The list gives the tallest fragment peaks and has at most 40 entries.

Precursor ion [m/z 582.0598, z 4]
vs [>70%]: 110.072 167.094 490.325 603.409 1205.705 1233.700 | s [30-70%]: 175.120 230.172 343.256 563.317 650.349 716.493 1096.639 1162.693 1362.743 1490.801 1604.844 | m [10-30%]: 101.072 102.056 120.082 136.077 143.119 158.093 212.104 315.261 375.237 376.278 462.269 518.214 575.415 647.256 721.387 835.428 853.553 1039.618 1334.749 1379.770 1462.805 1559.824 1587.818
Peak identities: 175.12: y1 | 375.24: y3 | 462.27: y4 | 563.32: y5 | 650.35: y6 | 721.39: y7 | 835.43: y8 | 343.26: b1 | 490.33: b2 | 603.41: b3 | 716.49: b4 | 853.55: b5 | 1039.62: b7 | 1233.70: b8 | 1362.74: b9 | 1490.80: b10 | 1604.84: b11 | 158.09: y1-17 | 1587.82: b11-17 | 315.26: a1 | 575.42: a3 | 1205.71: a8 | 1334.75: a9 | 1462.81: a10 | 518.21: int(HADH[+57.0215]) | 101.07: immonium Q | 102.06: immonium E | 110.07: immonium H | 120.08: immonium F | 230.17: tag ion
Peptide: [+229.1629]-IFILHADH[+57.0215]EQNASTSTVR
ID confidence: 0.60
Lower-ranked matches: [+229.1629]-IFILH[+57.0215]ADHEQNASTSTVR (confidence 0.10)

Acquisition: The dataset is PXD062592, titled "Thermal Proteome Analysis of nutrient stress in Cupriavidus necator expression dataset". Material from Cupriavidus necator H16 was analysed. Sample conditions: strain: H16; material: cells. Digestion enzyme: trypsin. Which instrument? Q Exactive. Multiply charged fragments may be listed at their singly charged m/z, since the data were charge-deconvoluted.